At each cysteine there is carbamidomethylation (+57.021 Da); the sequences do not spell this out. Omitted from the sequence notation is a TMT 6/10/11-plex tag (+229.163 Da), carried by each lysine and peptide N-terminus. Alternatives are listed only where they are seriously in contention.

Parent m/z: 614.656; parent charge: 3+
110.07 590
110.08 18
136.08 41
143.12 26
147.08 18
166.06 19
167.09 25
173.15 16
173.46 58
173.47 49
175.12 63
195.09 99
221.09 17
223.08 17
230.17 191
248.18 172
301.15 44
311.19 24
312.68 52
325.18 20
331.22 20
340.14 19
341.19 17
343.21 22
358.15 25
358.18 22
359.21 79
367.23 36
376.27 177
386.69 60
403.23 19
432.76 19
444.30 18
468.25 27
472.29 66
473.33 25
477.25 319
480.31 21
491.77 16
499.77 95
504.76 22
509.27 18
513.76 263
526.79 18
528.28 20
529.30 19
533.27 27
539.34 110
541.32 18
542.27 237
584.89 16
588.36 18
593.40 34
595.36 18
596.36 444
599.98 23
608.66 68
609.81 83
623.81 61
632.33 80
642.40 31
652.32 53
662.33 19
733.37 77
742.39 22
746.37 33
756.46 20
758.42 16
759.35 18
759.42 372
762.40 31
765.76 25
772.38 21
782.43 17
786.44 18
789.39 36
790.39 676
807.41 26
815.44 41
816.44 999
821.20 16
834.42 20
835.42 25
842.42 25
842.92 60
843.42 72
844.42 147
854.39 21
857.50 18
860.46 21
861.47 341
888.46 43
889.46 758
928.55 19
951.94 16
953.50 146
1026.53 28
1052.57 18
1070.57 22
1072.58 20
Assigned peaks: 376.27 y1; 539.34 y2; 596.36 y3; 759.42 y4; 816.44 y5; 953.50 y6; 477.25 y6 2+; 1052.57 y7; 526.79 y7 2+; 742.39 y11 2+; 359.21 b1; 472.29 b2; 632.33 b3; 733.37 b4; 790.39 b5; 889.46 b6; 1026.53 b7; 513.76 b7 2+; 542.27 b8 2+; 623.81 b9 2+; 652.32 b10 2+; 772.38 b5-H2O; 504.76 b7-H2O 2+; 533.27 b8-H2O 2+; 331.22 a1; 444.30 a2; 762.40 a5; 861.47 a6; 608.66 prec-H2O 3+; 167.09 internal HG-CO; 195.09 internal HG; 221.09 internal GY; 358.15 internal HGY; 110.07 imm H; 136.08 imm Y; 230.17 cleaved tag
Matches: {"ELCTGVHGYGYK": 0.99}
Mods: only the fixed ones
Molecular formula: C77[13C]8H130N18[15N]2O23S
Theoretical neutral mass: 1840.9548 Da
Explained intensity: 76%
Cleavages seen: 11 of 11

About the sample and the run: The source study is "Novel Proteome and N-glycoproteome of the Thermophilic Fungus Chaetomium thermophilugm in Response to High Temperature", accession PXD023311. The sample under study is from Thermochaetoides thermophila. Conditions of this sample: strain: CGMCC 3.17990; material: mycelium; medium: CCM medium; time: 3 days growth; temperature: 30, 50 and 55 °C mixed in one TMT set; fraction: 12. Protease: trypsin. Acquired on Q Exactive Plus with HCD.